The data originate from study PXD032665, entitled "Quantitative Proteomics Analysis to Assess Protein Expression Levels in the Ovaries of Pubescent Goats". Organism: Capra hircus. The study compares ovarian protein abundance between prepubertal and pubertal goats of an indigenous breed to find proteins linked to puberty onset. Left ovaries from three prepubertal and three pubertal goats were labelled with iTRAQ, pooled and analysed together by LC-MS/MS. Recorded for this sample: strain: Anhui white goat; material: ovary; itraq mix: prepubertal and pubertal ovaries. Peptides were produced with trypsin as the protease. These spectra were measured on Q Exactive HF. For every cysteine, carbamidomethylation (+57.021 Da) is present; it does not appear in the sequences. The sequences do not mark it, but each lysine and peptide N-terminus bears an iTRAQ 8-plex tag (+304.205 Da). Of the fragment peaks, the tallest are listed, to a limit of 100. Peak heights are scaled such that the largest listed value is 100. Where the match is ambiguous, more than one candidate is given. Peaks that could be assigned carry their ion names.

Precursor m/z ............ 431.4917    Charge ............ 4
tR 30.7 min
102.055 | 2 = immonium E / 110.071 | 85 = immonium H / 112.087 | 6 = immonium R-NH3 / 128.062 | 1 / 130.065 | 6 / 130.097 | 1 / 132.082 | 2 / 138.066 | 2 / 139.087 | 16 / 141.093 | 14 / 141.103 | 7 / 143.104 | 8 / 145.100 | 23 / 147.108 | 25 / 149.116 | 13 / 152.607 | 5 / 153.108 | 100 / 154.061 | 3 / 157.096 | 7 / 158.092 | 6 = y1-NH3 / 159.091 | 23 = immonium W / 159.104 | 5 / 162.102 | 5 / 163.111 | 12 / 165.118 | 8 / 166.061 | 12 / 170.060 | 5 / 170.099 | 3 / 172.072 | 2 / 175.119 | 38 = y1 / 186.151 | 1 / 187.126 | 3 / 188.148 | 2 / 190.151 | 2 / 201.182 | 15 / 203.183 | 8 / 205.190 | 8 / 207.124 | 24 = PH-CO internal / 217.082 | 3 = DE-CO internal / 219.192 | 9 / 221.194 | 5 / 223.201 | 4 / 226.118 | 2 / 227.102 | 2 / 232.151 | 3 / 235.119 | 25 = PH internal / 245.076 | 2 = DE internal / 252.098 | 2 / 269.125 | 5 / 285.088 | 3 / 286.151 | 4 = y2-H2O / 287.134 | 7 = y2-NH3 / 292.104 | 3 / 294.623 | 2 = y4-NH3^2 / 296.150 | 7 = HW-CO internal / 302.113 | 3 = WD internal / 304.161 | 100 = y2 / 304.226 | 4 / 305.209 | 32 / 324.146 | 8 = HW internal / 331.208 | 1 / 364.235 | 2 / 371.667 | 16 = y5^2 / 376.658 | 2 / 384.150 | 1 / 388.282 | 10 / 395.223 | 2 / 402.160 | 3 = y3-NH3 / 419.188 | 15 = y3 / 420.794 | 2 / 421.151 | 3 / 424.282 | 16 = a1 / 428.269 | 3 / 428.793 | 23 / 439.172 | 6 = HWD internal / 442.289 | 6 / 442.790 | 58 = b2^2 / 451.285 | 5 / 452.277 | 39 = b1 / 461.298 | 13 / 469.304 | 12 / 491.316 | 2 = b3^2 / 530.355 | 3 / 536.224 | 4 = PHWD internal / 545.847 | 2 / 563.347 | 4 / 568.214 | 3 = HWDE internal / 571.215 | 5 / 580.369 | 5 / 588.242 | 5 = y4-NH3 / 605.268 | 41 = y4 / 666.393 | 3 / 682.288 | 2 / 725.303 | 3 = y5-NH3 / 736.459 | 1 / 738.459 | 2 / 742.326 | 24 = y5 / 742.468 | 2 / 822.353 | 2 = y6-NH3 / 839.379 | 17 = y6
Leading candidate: FKPHWDER
Confidence: 99%
Not ruled out: none found
Formula: C66[13C]14H119N21[15N]2O19
Share of listed intensity explained: 54%
Bonds covered: 7 of 7
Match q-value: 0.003
Specificity: one end was not made by the enzyme
Residues the ladder does not order: none